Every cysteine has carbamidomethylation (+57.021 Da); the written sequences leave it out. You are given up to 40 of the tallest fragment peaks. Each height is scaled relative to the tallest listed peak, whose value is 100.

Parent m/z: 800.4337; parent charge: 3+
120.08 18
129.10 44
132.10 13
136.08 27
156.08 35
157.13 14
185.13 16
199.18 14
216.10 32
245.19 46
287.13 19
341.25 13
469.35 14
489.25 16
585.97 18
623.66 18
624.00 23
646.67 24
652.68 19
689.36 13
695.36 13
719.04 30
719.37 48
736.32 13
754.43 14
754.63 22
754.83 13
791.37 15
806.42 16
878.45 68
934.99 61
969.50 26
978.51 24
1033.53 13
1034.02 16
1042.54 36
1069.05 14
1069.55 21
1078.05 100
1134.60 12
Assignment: KIVKPNGEKPDEFESGISQALL - 0.90
PTMs: none | Chemical formula: C107H175N27O35 | Calculated monoisotopic mass: 2398.2744 Da | Matched intensity: 59% | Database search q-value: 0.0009 | Species: Homo sapiens | Specificity: one end was not made by the enzyme | Stretches of unproven order: K1-V3, P5-E14, S15-G16
Interpreted peaks: 120.08 Imm-F; 132.10 y1; 157.13 internal AL-28; 185.13 internal AL; 216.10 internal SQ; 245.19 y2; 287.13 internal SQA; 341.25 b3; 469.35 b4; 806.42 b14(2+); 878.45 b16(2+); 934.99 b17(2+); 969.50 b18-18(2+); 978.51 b18(2+); 1033.53 b19-18(2+); 1034.02 b19-17(2+); 1042.54 b19(2+); 1069.05 b20-18(2+); 1069.55 b20-17(2+); 1078.05 b20(2+); 1134.60 b21(2+)

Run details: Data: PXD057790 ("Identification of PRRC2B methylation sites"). The sample under study is from Homo sapiens. Experimental condition: strain: HEK 293T; extract: chymotrypsin digest. Digestion of the proteins employed chymotrypsin. Instrument = Q Exactive; fragmentation = HCD.